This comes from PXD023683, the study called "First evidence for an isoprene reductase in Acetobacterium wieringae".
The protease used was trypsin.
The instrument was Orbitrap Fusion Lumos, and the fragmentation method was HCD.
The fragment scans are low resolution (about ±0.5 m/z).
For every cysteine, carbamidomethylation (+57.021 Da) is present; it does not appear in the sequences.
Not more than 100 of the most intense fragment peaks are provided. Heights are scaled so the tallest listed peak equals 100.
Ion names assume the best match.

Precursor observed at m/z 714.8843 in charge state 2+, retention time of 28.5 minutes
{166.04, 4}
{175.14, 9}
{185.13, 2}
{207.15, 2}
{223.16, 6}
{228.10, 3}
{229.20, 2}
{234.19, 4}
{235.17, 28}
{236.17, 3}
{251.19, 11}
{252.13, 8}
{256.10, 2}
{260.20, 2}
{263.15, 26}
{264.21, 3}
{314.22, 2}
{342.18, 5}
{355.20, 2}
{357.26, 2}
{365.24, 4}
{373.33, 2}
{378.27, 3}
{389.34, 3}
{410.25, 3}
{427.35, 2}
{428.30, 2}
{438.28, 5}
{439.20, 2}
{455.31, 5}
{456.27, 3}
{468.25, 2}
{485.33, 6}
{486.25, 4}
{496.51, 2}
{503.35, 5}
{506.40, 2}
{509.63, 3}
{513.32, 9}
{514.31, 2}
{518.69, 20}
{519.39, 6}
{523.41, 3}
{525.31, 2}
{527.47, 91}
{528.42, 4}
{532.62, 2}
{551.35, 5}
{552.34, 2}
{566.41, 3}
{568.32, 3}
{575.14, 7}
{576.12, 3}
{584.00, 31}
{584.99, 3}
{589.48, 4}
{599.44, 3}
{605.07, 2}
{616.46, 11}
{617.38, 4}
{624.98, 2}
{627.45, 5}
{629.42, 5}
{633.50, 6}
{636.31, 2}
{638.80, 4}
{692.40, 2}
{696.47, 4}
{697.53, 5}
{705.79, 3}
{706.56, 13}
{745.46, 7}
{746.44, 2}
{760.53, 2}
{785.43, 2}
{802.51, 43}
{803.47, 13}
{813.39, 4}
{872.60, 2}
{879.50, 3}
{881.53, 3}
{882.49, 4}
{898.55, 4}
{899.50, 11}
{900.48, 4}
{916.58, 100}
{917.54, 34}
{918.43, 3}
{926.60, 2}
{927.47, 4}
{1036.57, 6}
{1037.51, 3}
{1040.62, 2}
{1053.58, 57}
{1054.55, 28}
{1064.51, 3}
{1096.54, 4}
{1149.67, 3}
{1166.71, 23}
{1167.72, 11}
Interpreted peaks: y1 +R 175.14, y3 +TL 389.34, y4 +N 503.35, y5 +I 616.46, y6 +E 745.46, y7 +G 802.51, y8 +N 916.58, y9 +H 1053.58, y9^2 527.47, y10 +I 1166.71, y10^2 584.00, b2 +YV 263.15, b4 +IH 513.32, b5 +N 627.45, b7 +GE 813.39, b8 +I 926.60, b9 +N 1040.62, y8-17 899.50, y9-17 1036.57, y10-17 1149.67, a2 235.17, b4 13C 514.31, y5 13C 617.38, y6 13C 746.44, y7 13C 803.47, y8-17 13C 900.48, y8 13C 917.54, y9-17 13C 1037.51, y9 13C 1054.55, y10 13C 1167.72
Top hit: YVIHNGEINTLR [99%]
Molecular formula: C63H101N19O19 | Calculated mass: 1427.7521 Da | Matched intensity: 68% | Bonds covered: 9 of 11 | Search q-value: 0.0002 | Observed mass: 1427.754 Da